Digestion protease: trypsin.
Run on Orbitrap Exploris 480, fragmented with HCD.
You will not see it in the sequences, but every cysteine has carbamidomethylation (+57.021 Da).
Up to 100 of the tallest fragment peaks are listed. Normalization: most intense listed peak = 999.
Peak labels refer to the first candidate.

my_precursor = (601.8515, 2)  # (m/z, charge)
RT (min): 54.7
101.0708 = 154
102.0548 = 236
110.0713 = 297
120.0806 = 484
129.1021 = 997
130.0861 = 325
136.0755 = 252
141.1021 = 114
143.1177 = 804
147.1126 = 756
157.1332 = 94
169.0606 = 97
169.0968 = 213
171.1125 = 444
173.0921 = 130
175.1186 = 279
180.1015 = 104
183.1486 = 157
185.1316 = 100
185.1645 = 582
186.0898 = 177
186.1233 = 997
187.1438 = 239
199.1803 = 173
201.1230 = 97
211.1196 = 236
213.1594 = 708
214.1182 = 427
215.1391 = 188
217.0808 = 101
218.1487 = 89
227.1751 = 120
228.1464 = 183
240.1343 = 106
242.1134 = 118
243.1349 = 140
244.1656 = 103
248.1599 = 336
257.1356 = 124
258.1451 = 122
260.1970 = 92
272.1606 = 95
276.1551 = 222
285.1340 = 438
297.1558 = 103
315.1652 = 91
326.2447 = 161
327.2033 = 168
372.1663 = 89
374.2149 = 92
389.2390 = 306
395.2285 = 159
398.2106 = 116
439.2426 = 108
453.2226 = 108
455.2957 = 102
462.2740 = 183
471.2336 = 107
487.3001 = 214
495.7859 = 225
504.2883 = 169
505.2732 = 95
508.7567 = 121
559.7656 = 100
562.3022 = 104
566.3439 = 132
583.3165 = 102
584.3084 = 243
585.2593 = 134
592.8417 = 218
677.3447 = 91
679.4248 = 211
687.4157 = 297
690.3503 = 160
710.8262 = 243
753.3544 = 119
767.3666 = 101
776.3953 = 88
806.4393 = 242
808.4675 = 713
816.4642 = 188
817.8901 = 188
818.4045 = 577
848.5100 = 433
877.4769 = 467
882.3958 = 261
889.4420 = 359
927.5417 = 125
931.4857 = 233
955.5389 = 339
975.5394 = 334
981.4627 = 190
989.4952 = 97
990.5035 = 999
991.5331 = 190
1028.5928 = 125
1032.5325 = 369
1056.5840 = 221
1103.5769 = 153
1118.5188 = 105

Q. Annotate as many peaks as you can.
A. 129.1021 (y1-H2O) | 147.1126 (y1) | 808.4675 (b8) | 120.0806 (imm F) | 955.5389 (b9) | 248.1599 (y2) | 975.5394 (y9) | 130.0861 (y1-NH3) | 102.0548 (imm E) | 211.1196 (b2-NH3) | 1056.5840 (b10) | 592.8417 (precursor-H2O^2) | 679.4248 (b7) | 228.1464 (b2) | 395.2285 (y3) | 566.3439 (b6) | 927.5417 (a9) | 1028.5928 (a10) | 677.3447 (y6-NH3)

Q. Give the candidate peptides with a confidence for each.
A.
#1 ARPALGIEFTK, high, 99%

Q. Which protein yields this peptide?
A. OmpA family protein (DWZ95_19095, A0A415N0L3, Bacteroides intestinalis), residues 53 to 63 (shared; other genes: 1).